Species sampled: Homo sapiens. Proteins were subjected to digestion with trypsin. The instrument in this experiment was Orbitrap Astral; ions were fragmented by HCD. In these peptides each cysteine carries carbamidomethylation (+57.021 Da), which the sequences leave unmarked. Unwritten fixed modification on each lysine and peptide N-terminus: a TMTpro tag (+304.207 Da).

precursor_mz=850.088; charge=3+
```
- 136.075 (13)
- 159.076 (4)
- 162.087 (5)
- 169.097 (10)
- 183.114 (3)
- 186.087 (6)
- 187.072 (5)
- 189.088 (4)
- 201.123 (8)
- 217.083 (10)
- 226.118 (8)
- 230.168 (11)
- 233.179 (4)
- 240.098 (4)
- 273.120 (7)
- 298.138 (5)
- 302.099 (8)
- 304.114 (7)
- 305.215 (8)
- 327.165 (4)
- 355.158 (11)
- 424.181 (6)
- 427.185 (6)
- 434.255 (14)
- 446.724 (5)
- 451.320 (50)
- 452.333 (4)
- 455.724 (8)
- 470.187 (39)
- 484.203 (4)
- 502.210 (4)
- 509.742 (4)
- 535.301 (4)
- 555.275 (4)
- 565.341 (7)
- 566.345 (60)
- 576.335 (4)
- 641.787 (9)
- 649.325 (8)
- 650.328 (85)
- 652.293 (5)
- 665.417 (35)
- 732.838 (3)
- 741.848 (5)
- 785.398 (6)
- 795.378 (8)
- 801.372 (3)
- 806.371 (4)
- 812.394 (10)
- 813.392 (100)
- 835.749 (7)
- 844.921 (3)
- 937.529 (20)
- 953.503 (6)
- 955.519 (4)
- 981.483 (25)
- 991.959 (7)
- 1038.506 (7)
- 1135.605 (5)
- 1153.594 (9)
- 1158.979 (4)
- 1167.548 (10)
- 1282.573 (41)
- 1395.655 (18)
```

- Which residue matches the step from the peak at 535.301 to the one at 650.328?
  A gap of 115.027 fits aspartate (D), residue mass 115.027.

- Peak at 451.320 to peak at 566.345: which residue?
  With a residue mass of 115.027, aspartate (D) matches the gap of 115.025.

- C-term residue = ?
  K = lysine.

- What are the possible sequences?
  1. ETDYPAGEDLSESGQVDK	99%

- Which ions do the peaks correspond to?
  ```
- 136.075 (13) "imm(Y)"
- 159.076 (4) "int. GE-CO"
- 162.087 (5) "unassigned"
- 169.097 (10) "int. PA"
- 183.114 (3) "int. LS-H2O"
- 186.087 (6) "int. GQ"
- 187.072 (5) "int. GE"
- 189.088 (4) "int. TD-CO"
- 201.123 (8) "int. LS"
- 217.083 (10) "int. TD"
- 226.118 (8) "int. PAG"
- 230.168 (11) "unassigned"
- 233.179 (4) "unassigned"
- 240.098 (4) "unassigned"
- 273.120 (7) "int. SGQ"
- 298.138 (5) "unassigned"
- 302.099 (8) "int. GED"
- 304.114 (7) "int. SES"
- 305.215 (8) "cleaved tag"
- 327.165 (4) "unassigned"
- 355.158 (11) "int. PAGE"
- 424.181 (6) "unassigned"
- 427.185 (6) "unassigned"
- 434.255 (14) "b1"
- 446.724 (5) "unassigned"
- 451.320 (50) "y1"
- 452.333 (4) "unassigned"
- 455.724 (8) "unassigned"
- 470.187 (39) "int. PAGED"
- 484.203 (4) "unassigned"
- 502.210 (4) "unassigned"
- 509.742 (4) "unassigned"
- 535.301 (4) "b2"
- 555.275 (4) "unassigned"
- 565.341 (7) "unassigned"
- 566.345 (60) "y2"
- 576.335 (4) "unassigned"
- 641.787 (9) "unassigned"
- 649.325 (8) "unassigned"
- 650.328 (85) "b3"
- 652.293 (5) "unassigned"
- 665.417 (35) "y3"
- 732.838 (3) "unassigned"
- 741.848 (5) "unassigned"
- 785.398 (6) "a4"
- 795.378 (8) "b4-H2O"
- 801.372 (3) "unassigned"
- 806.371 (4) "unassigned"
- 812.394 (10) "unassigned"
- 813.392 (100) "b4"
- 835.749 (7) "unassigned"
- 844.921 (3) "unassigned"
- 937.529 (20) "y6"
- 953.503 (6) "unassigned"
- 955.519 (4) "unassigned"
- 981.483 (25) "b6"
- 991.959 (7) "unassigned"
- 1038.506 (7) "b7"
- 1135.605 (5) "unassigned"
- 1153.594 (9) "y8"
- 1158.979 (4) "unassigned"
- 1167.548 (10) "b8"
- 1282.573 (41) "b9"
- 1395.655 (18) "b10"
```

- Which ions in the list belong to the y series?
  y1, y2, y3, y6 and y8.

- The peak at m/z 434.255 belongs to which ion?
  The ion b1 accounts for m/z 434.255: the first residue (E), charge 1+.

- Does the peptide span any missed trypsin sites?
  Zero.